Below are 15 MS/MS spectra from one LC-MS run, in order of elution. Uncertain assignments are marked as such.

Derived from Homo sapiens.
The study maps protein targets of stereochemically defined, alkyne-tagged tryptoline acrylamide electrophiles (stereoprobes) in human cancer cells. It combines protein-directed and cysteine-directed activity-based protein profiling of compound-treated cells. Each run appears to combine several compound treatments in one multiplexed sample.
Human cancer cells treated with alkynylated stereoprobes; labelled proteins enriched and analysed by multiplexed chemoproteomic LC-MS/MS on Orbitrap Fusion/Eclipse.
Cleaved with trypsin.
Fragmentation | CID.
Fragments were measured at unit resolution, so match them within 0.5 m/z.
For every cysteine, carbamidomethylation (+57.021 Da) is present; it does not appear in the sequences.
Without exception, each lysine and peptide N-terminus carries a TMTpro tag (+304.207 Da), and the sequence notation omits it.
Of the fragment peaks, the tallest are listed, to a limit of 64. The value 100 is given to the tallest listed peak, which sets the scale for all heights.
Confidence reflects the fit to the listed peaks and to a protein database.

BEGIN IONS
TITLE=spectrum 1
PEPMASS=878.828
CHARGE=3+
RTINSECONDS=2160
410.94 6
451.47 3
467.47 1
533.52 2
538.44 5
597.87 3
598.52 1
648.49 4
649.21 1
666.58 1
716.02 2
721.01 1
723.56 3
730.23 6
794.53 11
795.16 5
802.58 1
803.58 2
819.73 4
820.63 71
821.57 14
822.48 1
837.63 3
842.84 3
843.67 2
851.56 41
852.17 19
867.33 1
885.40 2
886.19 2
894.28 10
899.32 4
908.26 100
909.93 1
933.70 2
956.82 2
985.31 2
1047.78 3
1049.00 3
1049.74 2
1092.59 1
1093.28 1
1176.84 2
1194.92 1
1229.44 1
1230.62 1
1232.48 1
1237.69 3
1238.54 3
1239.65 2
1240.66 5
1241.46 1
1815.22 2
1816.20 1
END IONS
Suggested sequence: KQAEETYENIPGQSK [99%]
Peak labels: b10++ (908.26), y5+ (820.63), b9++ (851.56), y5+ isotope (821.57), b8++ (794.53), b7++ (730.23), y5++ (410.94), y2+ (538.44), b10-H2O++ (899.32), y4+ (723.56), y1+ (451.47), b5++ (597.87), a2+ (837.63), b10+ (1815.22), y6+ (933.70), b4++ (533.52), y3+ (666.58), b10+ isotope (1816.20)

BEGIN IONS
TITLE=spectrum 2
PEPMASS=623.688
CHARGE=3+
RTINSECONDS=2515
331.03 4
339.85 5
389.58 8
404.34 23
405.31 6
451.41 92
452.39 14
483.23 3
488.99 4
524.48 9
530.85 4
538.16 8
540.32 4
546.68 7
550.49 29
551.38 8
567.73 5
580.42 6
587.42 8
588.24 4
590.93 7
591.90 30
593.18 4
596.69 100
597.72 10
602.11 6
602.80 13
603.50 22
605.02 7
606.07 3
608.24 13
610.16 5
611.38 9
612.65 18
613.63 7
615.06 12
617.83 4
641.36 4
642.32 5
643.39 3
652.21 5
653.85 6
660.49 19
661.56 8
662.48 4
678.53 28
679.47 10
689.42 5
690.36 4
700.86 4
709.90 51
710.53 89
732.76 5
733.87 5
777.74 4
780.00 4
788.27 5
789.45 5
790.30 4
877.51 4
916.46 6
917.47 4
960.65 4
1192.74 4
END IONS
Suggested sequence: VPCTDSQVQVK [99%]
Peak labels: b8++ (596.69), y1+ (451.41), b10++ (709.90), y2+ (550.49), y3+ (678.53), b1+ (404.34), b9++ or y3-H2O+ (660.49), y1+ isotope (452.39), y3+ isotope (679.47), y2+ isotope (551.38), y8++ (605.02), b1+ isotope (405.31), y3++ (339.85), b5+ (877.51), y4+ (777.74)

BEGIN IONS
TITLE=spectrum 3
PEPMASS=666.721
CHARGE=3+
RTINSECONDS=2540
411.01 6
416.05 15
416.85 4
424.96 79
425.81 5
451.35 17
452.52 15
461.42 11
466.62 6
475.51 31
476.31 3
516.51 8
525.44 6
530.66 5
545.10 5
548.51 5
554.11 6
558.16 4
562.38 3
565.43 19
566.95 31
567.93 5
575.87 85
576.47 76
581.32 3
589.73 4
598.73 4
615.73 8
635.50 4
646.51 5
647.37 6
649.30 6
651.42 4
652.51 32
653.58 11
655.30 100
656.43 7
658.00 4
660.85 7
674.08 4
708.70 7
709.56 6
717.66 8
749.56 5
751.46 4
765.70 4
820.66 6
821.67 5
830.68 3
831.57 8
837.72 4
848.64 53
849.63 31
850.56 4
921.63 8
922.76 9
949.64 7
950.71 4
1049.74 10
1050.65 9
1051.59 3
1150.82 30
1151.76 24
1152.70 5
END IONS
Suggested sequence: LTTEATQTPVSNK [99%]
Peak labels: b8++ (575.87), y5++ (424.96), y5+ (848.64), y3+ (652.51), y6++ (475.51), y5+ isotope (849.63), b8-H2O++ (566.95), b8+ (1150.82), b8+ isotope (1151.76), y2+ (565.43), y1+ (451.35), b6++ (461.42), y3+ isotope (653.58), b7+ (1049.74), b9-H2O++ (615.73), b11++ (717.66), y5-NH3+ (831.57), b6+ (921.63), y6+ (949.64), b7++ (525.44), b5+ (820.66), b4+ (749.56), b10++ (674.08), y6+ isotope (950.71), y3-NH3+ (635.50), y5-H2O+ (830.68)

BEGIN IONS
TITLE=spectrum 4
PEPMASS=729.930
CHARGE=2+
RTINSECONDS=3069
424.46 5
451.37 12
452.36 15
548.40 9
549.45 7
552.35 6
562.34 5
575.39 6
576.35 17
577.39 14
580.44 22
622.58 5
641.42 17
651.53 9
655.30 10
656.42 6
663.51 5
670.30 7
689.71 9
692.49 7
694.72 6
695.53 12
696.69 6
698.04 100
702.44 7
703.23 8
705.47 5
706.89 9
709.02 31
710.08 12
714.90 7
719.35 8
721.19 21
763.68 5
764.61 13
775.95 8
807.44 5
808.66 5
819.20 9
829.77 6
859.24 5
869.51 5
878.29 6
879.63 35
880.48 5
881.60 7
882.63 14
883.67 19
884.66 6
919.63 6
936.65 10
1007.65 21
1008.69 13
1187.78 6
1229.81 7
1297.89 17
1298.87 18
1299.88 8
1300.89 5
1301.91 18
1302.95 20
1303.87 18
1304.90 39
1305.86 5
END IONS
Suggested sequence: FAQIDEK [99%]
Peak labels: b5+ (879.63), y2+ (580.44), y6+ (1007.65), p-H2O++ (721.19), b1+ (452.36), b4+ (764.61), b6+ (1008.69), y1+ (451.37), y3+ (695.53), y5+ (936.65), b3+ (651.53), y5-NH3+ (919.63), y3+ isotope (696.69), b5+ isotope (880.48), a1+ (424.46), y4+ (808.66)

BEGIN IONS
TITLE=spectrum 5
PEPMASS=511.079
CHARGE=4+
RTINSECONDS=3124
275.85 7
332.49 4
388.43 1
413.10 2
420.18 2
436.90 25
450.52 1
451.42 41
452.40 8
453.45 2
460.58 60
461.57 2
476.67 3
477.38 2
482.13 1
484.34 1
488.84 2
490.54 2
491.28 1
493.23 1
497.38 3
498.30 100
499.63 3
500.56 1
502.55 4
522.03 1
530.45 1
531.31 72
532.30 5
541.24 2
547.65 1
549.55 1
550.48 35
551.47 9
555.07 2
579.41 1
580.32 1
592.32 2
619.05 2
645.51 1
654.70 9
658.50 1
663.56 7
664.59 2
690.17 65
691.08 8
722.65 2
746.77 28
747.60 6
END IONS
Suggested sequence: EKLEQAAIVK [99%]
Peak labels: b7++ (690.17), y1+ (451.42), y2+ (550.48), b8++ (746.77), y2+ isotope (551.47), b6++ (654.70), y1+ isotope (452.40), y3+ (663.56), y2++ (275.85), y3++ (332.49), b5++ (619.05), y3+ isotope (664.59), b3++ (490.54)

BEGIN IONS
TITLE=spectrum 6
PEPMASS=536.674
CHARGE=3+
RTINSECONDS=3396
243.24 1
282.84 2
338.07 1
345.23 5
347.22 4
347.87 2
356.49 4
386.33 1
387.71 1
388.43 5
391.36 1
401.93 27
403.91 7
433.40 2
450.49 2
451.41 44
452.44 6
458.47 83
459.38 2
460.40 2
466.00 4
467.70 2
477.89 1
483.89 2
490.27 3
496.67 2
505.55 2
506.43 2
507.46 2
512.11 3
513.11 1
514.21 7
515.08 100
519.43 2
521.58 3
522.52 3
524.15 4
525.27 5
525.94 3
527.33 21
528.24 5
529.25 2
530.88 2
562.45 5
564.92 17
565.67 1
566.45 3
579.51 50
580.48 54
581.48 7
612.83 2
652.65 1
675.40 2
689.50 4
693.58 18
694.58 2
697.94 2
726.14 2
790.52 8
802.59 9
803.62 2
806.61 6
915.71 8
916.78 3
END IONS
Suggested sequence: QQQILLEK [99%]
Peak labels: b6++ (515.08), b5++ (458.47), y2+ (580.48), b7++ (579.51), y1+ (451.41), b4++ (401.93), y3+ (693.58), b4+ (802.59), b5+ (915.71), y2+ isotope (581.48), y4++ (403.91), y4+ (806.61), y1+ isotope (452.44), y2-H2O+ (562.45), b3+ (689.50), b5+ isotope (916.78), y3+ isotope (694.58), b4+ isotope (803.62)

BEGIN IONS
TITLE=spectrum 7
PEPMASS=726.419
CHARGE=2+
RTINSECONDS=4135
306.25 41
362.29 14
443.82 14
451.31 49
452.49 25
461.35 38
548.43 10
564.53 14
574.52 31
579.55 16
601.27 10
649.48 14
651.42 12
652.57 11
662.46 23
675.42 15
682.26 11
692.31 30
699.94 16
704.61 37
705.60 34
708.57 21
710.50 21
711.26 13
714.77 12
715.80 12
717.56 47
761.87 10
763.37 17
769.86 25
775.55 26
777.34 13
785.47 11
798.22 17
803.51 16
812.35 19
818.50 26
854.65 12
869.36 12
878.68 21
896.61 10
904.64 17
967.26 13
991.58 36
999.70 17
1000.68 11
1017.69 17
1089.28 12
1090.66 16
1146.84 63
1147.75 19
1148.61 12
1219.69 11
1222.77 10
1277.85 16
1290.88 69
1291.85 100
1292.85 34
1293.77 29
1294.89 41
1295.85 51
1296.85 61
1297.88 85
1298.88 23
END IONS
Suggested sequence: GVLTQTLEMR [99%]
Peak labels: b8+ (1146.84), p-H2O++ (717.56), y2+ (306.25), b2+ (461.35), y8+ (991.58), b3+ (574.52), a5+ (775.55), b8+ isotope (1147.75), b6+ (904.64), b7-H2O+ (999.70), b7+ (1017.69), b9+ (1277.85), y9+ (1090.66), b5+ (803.51), b4+ (675.42), b1+ (362.29), y5+ (649.48), y6+ (777.34), b5-H2O+ (785.47), y4+ (548.43)

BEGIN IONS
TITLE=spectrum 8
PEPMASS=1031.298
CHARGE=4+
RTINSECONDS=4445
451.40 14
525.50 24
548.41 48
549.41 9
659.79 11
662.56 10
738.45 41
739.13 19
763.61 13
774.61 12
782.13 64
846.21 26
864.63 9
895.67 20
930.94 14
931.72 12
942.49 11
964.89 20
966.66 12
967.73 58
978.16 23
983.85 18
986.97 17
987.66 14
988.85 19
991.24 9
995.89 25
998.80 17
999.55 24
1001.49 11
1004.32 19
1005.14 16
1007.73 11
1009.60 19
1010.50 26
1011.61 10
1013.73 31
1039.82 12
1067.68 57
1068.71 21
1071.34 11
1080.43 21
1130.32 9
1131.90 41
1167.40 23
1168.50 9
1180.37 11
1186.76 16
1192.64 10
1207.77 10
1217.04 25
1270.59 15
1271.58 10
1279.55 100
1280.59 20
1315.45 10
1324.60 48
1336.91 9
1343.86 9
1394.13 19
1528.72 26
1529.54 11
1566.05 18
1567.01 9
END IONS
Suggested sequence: STPSTSTTPTATQPTSLGQLAVQSPGQSNQTTNPK [99%]
Peak labels: y22++ (1279.55), y12++ (782.13), b8+ (1067.68), b24++ (1324.60), y2+ (548.41), b20++ (1131.90), y11++ (738.45), y27++ (1528.72), b22++ (1217.04), b21++ (1167.40), y18++ (1080.43), b8+ isotope (1068.71), y14++ (895.67), y24++ (1394.13), b29++ (1566.05), y15++ (930.94), y16++ (987.66), y1+ (451.40), y4+ (763.61), b7+ (966.66), y20++ (1180.37), b22-H2O++ (1207.77), y3+ (662.56), y2+ isotope (549.41), y5+ (864.63)

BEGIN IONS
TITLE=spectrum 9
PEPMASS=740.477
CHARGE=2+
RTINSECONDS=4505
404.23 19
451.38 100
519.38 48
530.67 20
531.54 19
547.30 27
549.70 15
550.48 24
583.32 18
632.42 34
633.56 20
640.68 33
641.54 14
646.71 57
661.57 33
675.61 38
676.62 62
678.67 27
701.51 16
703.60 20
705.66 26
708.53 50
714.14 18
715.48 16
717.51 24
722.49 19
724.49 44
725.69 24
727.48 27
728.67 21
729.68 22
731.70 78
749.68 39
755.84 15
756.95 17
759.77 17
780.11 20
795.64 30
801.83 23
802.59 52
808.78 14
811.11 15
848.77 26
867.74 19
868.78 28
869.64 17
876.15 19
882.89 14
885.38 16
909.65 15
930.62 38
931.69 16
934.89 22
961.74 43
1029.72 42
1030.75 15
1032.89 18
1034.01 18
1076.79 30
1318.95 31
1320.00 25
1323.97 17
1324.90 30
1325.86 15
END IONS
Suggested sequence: VDLVAQVK [99%]
Peak labels: y1+ (451.38), p-H2O++ (731.70), b5+ (802.59), b2+ (519.38), y6+ (961.74), b7+ (1029.72), y4+ (749.68), b6+ (930.62), b3+ (632.42), y7+ (1076.79), y3+ (678.67), y5+ (848.77), y2+ (550.48), a4+ (703.60), b1+ (404.23), b6+ isotope (931.69), b7+ isotope (1030.75)

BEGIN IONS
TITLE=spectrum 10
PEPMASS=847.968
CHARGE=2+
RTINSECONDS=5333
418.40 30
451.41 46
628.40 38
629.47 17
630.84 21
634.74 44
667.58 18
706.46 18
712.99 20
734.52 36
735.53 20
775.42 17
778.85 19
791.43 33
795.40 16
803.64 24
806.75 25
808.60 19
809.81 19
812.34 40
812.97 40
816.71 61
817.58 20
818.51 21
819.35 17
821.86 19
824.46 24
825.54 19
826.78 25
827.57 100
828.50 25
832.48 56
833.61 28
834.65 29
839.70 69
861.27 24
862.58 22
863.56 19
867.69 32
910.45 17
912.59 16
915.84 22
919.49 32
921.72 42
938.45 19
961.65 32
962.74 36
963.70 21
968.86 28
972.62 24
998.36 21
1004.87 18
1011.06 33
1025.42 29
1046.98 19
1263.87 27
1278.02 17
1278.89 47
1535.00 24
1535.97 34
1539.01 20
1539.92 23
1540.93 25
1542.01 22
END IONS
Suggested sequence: QSNVEVPFFPAR [90%]
Peak labels: y8+ (962.74), y6+ (734.52), b6+ (961.65), a5+ (834.65), y7+ (833.61), b5+ (862.58), y8+ isotope (963.70), y6+ isotope (735.53)

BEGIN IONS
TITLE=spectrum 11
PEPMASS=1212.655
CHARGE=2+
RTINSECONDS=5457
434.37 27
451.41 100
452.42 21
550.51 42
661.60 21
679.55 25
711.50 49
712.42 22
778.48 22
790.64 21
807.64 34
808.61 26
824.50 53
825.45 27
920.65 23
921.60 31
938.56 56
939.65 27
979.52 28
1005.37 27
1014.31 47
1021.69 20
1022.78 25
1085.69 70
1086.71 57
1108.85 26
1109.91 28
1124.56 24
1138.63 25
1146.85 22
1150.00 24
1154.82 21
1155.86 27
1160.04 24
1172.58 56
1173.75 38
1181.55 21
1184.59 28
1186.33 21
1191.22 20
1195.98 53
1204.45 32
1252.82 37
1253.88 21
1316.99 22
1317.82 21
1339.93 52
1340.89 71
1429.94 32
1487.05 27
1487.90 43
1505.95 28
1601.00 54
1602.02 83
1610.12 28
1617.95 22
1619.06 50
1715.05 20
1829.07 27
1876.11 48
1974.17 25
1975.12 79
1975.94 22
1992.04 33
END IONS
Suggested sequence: EYNLNFSGSSTIQEVK [99%]
Peak labels: y1+ (451.41), b6+ (1085.69), b6+ isotope (1086.71), b5+ (938.56), b7+ (1172.58), y12+ (1601.00), b4+ (824.50), y8+ (1195.98), y10+ (1339.93), b3+ (711.50), y2+ (550.51), b7+ isotope (1173.75), y9+ (1252.82), y4+ (807.64), b5-NH3+ (921.60), b4+ isotope (825.45), b5+ isotope (939.65), y11+ (1487.05), b1+ (434.37), y7+ (1108.85), b15+ or y15-NH3+ (1974.17), y3+ (679.55), y5+ (920.65), b3+ isotope (712.42), b12+ (1617.95), b7-H2O+ (1154.82), y1+ isotope (452.42), y3-H2O+ or y10-H2O++ (661.60), y9+ isotope (1253.88), y4-NH3+ (790.64), y6+ (1021.69)

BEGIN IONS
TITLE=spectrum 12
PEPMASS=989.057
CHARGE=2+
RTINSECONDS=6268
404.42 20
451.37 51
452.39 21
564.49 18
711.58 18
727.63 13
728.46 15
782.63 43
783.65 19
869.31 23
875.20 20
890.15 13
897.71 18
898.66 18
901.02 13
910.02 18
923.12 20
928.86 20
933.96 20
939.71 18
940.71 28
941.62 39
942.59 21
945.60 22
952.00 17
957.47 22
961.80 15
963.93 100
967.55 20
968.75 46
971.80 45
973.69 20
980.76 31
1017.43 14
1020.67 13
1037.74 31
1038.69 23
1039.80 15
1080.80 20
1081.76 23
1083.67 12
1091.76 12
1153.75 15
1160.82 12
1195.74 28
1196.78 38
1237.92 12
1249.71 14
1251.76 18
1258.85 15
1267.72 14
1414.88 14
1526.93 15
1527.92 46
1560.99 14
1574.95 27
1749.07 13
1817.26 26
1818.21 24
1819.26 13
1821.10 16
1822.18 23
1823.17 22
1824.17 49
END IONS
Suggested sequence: VSAQQFDDAFLK [90%]
Peak labels: y1+ (451.37), y4+ (782.63), b8+ (1195.74), y1+ isotope (452.39), b7+ (1080.80), b1+ (404.42), y4+ isotope (783.65), y2+ (564.49), y3+ (711.58), y5+ (897.71), b11+ (1526.93), b9-NH3+ (1249.71)

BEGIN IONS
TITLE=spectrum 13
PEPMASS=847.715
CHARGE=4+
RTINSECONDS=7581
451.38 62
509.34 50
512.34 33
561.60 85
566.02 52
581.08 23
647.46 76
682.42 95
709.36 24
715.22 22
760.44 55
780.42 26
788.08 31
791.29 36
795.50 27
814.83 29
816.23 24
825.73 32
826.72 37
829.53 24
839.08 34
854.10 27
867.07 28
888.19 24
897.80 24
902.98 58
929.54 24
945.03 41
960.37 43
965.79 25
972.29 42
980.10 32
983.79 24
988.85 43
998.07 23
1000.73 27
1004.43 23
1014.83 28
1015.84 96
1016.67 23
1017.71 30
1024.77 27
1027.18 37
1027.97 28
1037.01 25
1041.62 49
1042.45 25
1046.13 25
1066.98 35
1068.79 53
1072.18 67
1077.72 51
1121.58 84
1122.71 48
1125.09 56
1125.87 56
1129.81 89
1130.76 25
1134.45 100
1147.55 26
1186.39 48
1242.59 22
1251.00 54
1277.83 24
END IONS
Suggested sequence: LTQLQELDLSNNHLETLPDNLGLSHLR [99%]
Peak labels: b17++ (1134.45), y18++ (1015.84), y6+ (682.42), y20++ (1129.81), y10+ (1121.58), b3+ (647.46), y19++ or b26+++ (1072.18), b4+ (760.44), y22++ (1251.00), b16++ (1077.72), y21++ (1186.39), y10+ isotope (1122.71), y17++ (972.29), b15++ (1027.18), y21+++ (791.29), y4+ (512.34), b6+ (1017.71), y7+ (795.50), y9+ (1024.77), y14-H2O++ or b11++ (780.42), y19+++ (715.22)

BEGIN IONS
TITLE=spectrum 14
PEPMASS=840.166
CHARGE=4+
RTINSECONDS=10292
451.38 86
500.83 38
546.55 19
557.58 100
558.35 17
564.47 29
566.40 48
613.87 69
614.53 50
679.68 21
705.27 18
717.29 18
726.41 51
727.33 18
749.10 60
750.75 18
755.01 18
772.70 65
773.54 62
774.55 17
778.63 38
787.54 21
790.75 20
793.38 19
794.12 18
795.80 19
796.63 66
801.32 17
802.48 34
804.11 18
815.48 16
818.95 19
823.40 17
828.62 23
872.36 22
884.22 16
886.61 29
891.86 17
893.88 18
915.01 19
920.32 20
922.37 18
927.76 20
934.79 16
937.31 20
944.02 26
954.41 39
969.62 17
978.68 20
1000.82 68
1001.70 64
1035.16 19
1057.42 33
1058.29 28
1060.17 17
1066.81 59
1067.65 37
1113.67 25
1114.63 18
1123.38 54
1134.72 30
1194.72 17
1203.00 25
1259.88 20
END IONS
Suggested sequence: ATDFFGGILMNNTTDVEMAAIDCDK [90%]
Peak labels: y1+ (451.38), y16++ (1066.81), y17++ (1123.38), y3+ (726.41), y8++ (614.53), y2+ (566.40), y5+ (954.41), b5+ (886.61), a3+ (564.47), y14++ (944.02), b8+ (1113.67), b20++ (1203.00), b12++ (793.38), b8+ isotope (1114.63), y3+ isotope (727.33), y4-H2O+ (823.40)

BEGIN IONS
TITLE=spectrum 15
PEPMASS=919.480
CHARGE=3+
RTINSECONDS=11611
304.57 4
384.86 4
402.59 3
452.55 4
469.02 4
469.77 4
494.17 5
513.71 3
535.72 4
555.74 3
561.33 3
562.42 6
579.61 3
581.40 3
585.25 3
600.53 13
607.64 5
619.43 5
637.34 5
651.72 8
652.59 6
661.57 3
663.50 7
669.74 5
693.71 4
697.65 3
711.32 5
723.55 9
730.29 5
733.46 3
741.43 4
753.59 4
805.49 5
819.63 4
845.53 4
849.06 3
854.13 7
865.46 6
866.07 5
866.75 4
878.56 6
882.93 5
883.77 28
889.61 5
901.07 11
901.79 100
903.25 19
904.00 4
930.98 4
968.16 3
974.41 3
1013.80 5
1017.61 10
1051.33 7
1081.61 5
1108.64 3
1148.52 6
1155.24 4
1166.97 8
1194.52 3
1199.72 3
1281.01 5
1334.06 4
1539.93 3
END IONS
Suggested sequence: LAGADVVLGVEMTSTGEVAGFGESR [60%]
Peak labels: b16++ (903.25), b10++ (600.53), b18++ (1017.61), y7+ (723.55), b20++ (1081.61), b21++ (1155.24), b10+ (1199.72), b17++ (968.16)